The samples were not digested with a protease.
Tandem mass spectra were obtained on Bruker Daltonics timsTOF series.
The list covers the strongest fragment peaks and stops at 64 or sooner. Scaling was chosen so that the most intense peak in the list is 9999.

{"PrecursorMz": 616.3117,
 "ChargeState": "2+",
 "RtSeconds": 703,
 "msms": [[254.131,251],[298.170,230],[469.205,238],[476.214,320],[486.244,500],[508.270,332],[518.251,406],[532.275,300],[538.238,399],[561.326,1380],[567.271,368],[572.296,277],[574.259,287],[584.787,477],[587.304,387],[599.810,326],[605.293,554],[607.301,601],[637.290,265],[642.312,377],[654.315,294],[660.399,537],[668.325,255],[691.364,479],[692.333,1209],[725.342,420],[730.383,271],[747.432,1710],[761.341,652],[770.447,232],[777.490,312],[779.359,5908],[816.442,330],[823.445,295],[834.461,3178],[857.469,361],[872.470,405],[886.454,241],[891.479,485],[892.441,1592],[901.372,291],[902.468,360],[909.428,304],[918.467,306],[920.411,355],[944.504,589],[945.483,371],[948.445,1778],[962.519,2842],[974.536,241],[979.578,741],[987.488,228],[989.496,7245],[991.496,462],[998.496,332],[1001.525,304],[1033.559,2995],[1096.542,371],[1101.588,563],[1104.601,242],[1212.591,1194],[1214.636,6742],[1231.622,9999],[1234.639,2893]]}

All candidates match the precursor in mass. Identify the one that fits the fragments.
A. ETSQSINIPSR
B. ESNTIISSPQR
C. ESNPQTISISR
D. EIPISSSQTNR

The answer is D, EIPISSSQTNR. The number of matched b and y ions is 1 for A, 1 for B, 1 for C and 5 for D.

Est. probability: 99%
Ion assignments: 605.293: y5, 692.333: y6, 779.359: y7, 892.441: y8, 989.496: y9, 761.341: y7-H2O, 486.244: y9-H2O++, 607.301: precursor-H2O++, 1231.622: precursor, 298.170: PIS internal